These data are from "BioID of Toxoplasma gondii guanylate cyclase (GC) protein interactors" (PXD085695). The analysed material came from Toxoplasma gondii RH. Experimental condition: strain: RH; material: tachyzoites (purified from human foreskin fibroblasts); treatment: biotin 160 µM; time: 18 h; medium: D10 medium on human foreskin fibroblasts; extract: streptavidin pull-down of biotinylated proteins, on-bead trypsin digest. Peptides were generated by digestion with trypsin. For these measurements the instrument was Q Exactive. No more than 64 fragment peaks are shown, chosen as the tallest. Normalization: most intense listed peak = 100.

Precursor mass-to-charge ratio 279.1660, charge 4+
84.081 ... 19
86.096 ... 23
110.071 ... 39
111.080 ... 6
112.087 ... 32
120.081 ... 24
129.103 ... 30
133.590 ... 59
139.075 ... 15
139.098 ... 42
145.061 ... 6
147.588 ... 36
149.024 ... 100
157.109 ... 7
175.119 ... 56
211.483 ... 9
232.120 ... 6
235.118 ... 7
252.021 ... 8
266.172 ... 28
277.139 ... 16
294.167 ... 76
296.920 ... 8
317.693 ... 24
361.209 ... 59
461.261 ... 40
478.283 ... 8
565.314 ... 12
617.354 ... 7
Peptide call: RHVSGVFRR
Estimated confidence: firm, 99%
Chemical formula: C48H80N20O11 | Precursor mass error: +3.0 ppm | Intensity explained: 59% | Bonds covered: 5 of 8 | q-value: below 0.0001 | From protein: Rhoptry protein ROP1 (BN1205_093730, B6KA38) | Organism: Toxoplasma gondii | Precursor neutral mass: 1112.635 Da
Annotated peaks: 110.07 = immonium H, 111.08 = y2(3+), 112.09 = immonium R-NH3, 120.08 = immonium F, 139.08 = b2-NH3(2+), 145.06 = internal SG, 147.59 = b2(2+), 157.11 = y1-H2O, 175.12 = y1, 266.17 = a2, 277.14 = b2-NH3, 294.17 = b2, 317.69 = y5(2+), 361.21 = y6(2+), 461.26 = y3-NH3, 617.35 = y5-NH3